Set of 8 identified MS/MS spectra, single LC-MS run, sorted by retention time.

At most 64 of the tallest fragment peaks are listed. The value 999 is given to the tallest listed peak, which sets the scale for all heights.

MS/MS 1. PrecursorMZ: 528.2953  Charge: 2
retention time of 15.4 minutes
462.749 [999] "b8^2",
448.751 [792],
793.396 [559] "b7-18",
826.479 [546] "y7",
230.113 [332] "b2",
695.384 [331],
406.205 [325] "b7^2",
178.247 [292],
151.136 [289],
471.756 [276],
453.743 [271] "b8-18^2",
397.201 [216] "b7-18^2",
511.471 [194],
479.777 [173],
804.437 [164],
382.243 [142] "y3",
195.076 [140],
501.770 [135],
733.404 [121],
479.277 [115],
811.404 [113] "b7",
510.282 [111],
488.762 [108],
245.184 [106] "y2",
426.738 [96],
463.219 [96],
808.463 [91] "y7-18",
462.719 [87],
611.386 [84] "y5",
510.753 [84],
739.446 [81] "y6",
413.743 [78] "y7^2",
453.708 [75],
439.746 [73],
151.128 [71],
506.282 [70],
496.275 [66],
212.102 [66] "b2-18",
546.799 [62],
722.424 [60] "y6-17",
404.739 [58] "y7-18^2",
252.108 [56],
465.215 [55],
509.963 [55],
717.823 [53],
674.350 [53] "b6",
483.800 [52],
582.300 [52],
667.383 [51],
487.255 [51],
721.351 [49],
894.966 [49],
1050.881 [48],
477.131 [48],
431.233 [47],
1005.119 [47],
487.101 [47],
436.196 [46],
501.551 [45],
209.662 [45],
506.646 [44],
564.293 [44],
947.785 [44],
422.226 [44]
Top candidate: TQSQTKHIL (0.99)
Elemental formula: C45H78N14O15
Calculated mass: 1054.5771 Da
Share of listed intensity explained: 45%
Neutral mass: 1054.576 Da

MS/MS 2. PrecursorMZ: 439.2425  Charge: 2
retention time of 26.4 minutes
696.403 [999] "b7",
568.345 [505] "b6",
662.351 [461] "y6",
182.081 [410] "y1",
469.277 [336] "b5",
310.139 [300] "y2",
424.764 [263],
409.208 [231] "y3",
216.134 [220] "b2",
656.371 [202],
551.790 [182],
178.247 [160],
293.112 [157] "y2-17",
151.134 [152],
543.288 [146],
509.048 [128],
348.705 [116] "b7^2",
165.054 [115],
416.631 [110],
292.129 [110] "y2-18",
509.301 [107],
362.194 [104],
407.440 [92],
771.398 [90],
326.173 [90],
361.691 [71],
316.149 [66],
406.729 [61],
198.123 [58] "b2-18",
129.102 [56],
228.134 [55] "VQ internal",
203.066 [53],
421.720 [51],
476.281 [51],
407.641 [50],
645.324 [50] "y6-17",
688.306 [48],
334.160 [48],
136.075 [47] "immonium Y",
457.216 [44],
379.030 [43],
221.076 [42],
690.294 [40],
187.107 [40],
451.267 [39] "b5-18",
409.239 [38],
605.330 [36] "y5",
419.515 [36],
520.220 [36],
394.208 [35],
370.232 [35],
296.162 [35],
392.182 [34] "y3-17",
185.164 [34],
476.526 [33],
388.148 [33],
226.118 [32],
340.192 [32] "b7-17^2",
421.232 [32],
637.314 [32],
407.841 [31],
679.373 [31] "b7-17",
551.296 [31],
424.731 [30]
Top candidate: SKGPVVQY (0.99)
Elemental formula: C40H64N10O12
Calculated mass: 876.4705 Da
Share of listed intensity explained: 57%
Neutral mass: 876.470 Da

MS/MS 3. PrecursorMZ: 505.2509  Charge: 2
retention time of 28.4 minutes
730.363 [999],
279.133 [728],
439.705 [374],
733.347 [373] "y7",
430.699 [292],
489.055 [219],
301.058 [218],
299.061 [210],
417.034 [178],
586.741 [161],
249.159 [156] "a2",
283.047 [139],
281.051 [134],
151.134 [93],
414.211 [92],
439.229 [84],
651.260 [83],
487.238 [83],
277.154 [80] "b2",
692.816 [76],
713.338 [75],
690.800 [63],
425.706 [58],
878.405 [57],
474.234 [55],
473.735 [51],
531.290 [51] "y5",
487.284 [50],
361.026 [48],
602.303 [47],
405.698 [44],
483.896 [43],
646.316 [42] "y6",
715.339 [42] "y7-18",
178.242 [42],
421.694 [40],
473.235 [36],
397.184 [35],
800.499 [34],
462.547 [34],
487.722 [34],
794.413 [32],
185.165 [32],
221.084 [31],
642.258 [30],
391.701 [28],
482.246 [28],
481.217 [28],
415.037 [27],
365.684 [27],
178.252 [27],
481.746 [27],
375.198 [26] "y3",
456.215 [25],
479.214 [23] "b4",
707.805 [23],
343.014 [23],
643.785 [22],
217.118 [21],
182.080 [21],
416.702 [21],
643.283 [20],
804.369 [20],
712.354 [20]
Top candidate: YLSDGVERA (0.90)
Elemental formula: C43H68N12O16
Calculated mass: 1008.4876 Da
Share of listed intensity explained: 13%
Neutral mass: 1008.487 Da

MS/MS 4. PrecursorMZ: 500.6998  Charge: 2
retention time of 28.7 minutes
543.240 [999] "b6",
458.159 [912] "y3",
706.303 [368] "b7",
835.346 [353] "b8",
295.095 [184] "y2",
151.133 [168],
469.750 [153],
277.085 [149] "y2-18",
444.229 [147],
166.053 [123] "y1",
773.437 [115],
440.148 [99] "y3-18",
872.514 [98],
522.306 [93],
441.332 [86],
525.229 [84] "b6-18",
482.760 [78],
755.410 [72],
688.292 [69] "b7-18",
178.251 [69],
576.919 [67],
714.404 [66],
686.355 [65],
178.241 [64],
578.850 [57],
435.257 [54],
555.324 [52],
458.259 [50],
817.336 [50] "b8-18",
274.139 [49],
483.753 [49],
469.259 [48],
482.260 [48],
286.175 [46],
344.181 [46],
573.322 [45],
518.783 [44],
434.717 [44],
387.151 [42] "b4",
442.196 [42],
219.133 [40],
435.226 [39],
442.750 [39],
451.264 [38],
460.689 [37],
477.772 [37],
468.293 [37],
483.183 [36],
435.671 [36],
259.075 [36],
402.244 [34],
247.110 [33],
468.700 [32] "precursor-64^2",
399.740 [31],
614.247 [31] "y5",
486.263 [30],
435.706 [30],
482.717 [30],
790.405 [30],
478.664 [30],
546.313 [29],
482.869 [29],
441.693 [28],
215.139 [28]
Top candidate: SPDSGVYEM[Oxidation] (0.99)
Elemental formula: C41H61N9O18S
Calculated mass: 999.3855 Da
Share of listed intensity explained: 56%
Neutral mass: 999.385 Da

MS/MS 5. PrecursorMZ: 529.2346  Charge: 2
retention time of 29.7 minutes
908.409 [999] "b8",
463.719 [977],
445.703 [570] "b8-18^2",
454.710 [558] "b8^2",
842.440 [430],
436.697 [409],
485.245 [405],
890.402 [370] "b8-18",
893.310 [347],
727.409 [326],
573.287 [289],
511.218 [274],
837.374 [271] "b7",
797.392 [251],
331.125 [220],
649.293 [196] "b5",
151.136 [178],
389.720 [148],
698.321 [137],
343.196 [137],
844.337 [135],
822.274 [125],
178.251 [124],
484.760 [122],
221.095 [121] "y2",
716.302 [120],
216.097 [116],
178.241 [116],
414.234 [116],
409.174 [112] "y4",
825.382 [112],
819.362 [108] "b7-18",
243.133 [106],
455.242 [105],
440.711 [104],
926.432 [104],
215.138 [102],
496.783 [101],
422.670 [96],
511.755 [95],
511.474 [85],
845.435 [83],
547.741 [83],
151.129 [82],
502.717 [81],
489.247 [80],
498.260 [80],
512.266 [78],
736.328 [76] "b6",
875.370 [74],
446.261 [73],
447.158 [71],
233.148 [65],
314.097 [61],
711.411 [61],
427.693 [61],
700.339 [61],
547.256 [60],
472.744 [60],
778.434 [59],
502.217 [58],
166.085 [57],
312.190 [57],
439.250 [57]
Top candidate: ERFSESTAM (0.99)
Elemental formula: C43H68N12O17S
Calculated mass: 1056.4546 Da
Share of listed intensity explained: 30%
Neutral mass: 1056.455 Da
Apparently also in the isolation window: SQDPNRVEL, 2+, precursor 529.27. Ions: 216.10 b2; 331.13 b3; 698.32 b6; 727.41 y6; 797.39 b7; 842.44 y7; 926.43 b8

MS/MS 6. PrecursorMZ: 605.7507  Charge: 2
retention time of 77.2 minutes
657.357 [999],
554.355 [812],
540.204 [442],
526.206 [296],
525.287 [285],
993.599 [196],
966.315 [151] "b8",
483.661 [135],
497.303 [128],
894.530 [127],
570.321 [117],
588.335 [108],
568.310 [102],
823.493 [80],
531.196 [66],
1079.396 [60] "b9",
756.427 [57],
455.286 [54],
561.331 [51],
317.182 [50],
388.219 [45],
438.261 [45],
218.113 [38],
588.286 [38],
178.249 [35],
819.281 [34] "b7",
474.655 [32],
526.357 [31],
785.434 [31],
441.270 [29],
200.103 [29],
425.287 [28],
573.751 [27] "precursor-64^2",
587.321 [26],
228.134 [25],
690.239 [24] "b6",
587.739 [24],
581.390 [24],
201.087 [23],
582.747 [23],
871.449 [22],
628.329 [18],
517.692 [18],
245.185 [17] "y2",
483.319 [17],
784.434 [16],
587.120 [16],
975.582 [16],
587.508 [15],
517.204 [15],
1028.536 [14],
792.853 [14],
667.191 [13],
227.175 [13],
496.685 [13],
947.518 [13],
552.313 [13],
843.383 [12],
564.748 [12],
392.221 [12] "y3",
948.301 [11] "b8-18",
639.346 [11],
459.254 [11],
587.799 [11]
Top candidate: DLCENDEM[Oxidation]IL (0.90)
Elemental formula: C48H79N11O21S2
Calculated mass: 1209.4893 Da
Share of listed intensity explained: 6%
Neutral mass: 1209.487 Da
Apparently also in the isolation window: LLLDVPTAAVQA, 2+, precursor 605.86. Ions: 218.11 y2; 227.18 b2; 317.18 y3; 388.22 y4; 455.29 b4; 459.25 y5; 554.36 b5; 657.36 y7; 756.43 y8; 823.49 b8; 871.45 y9; 894.53 b9; 993.60 b10

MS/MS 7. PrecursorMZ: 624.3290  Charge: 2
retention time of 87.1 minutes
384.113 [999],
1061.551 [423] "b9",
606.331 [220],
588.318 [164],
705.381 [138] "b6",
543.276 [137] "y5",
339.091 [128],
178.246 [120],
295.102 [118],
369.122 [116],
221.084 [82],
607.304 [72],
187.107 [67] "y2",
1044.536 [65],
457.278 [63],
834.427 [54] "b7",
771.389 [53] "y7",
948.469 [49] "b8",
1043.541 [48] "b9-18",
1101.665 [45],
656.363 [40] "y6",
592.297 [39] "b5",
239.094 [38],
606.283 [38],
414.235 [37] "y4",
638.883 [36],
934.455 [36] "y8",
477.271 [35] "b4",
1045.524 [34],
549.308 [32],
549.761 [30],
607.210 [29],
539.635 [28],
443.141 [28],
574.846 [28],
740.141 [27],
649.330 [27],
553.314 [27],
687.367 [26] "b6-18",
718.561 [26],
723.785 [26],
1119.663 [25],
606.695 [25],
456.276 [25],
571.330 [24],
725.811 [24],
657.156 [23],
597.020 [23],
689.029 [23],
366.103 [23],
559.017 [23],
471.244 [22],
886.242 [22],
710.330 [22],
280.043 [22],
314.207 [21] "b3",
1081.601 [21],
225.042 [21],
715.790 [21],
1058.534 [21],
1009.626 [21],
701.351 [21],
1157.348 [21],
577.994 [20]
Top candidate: SLLYDLENLPA (0.99)
Elemental formula: C57H90N12O19
Calculated mass: 1246.6445 Da
Share of listed intensity explained: 28%
Neutral mass: 1246.643 Da

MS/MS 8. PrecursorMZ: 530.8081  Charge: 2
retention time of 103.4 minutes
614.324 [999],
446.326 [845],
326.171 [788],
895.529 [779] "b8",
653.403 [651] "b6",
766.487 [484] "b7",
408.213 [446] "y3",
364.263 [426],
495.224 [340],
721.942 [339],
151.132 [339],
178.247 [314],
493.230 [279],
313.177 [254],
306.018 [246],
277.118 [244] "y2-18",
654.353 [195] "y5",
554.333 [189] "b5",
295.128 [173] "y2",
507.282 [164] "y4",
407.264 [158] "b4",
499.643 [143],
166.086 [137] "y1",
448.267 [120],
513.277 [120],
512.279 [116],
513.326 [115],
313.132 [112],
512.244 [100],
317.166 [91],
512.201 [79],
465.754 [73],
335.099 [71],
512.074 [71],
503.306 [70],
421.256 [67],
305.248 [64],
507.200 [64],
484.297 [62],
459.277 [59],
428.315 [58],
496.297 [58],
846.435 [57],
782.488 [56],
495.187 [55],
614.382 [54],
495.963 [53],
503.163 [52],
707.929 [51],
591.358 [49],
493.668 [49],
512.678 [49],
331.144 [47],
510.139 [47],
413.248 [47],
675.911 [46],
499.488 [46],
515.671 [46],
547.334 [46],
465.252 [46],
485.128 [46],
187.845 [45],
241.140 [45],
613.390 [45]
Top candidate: VPPLFVIEF (0.99)
Elemental formula: C55H81N9O12
Calculated mass: 1059.6005 Da
Share of listed intensity explained: 31%
Neutral mass: 1059.602 Da

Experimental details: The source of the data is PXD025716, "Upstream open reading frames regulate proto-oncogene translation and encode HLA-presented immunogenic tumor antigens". Sample origin: Homo sapiens. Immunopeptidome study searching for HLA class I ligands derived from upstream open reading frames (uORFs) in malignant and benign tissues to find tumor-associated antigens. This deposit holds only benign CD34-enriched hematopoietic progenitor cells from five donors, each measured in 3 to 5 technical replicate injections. HLA class I immunoaffinity purification with pan-HLA antibody W6/32 from CD34-enriched progenitor cells; peptides separated on 25 cm PepMap nano-LC column, 90 min gradient, Orbitrap Fusion Lumos, data-dependent top-speed CID, m/z 400–650. Experimental condition: material: CD34-enriched hematopoietic progenitor cells from mobilized blood; clinical group: benign (no hematological malignancy); extract: HLA class I peptides (W6/32 immunoaffinity); method: nano-LC-MS/MS, Orbitrap Fusion Lumos, CID, positive. There was no protease digestion in this experiment. Frag. method: CID.